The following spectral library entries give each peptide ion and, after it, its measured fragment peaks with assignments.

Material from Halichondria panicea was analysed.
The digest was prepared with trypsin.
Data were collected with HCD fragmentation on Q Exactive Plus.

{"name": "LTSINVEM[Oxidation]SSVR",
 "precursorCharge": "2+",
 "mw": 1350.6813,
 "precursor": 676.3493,
 "masses": [101.071, 104.053, 110.071, 115.087, 120.081, 129.102, 130.086, 136.075, 142.123, 147.076, 147.113, 155.118, 158.093, 169.133, 171.077, 171.149, 173.129, 175.119, 180.101, 183.112, 185.092, 186.124, 187.144, 189.087, 197.128, 199.143, 201.123, 212.102, 215.139, 228.104, 228.134, 230.115, 249.159, 252.108, 260.195, 266.148, 284.160, 285.159, 286.138, 297.154, 327.203, 517.248, 521.281, 595.284, 660.330, 724.328, 759.402, 780.359, 798.385, 823.391, 872.310, 873.436, 926.443, 937.439, 944.453, 986.519, 1014.507, 1027.491, 1073.542, 1075.555, 1098.491, 1137.550, 1155.535, 1238.582],
 "heights": [5629, 2348, 9882, 1212, 5917, 9999, 3564, 6606, 1218, 2228, 5815, 1568, 1214, 1566, 1296, 4201, 7070, 7114, 1394, 1839, 1207, 2104, 5424, 1709, 4204, 1766, 4211, 1434, 3532, 1391, 4062, 1534, 1721, 2656, 1205, 3217, 7333, 1821, 1437, 1346, 1975, 1482, 2084, 1279, 2795, 7563, 2214, 1313, 3337, 3303, 1306, 6625, 3239, 9257, 1505, 1455, 1546, 5395, 3742, 2186, 2297, 3222, 2793, 1561],
 "annotation": ["", "imm. M", "", "", "", "", "", "", "", "", "", "", "y1-NH3+", "", "", "", "", "y1+", "", "", "", "", "a2+", "", "b2-H2O+", "", "", "", "b2+", "", "", "", "", "", "", "", "b3-H2O+", "", "", "", "INV internal", "y9-NH3++", "", "y5+", "y6-CH4SO+", "y6+", "y7-CH4SO+", "", "", "y7+", "", "y8-CH4SO+", "", "y8+", "", "y9-CH4SO+", "b10-CH4SO+", "", "", "", "", "y10+", "", ""]}
Confidence in the match: confident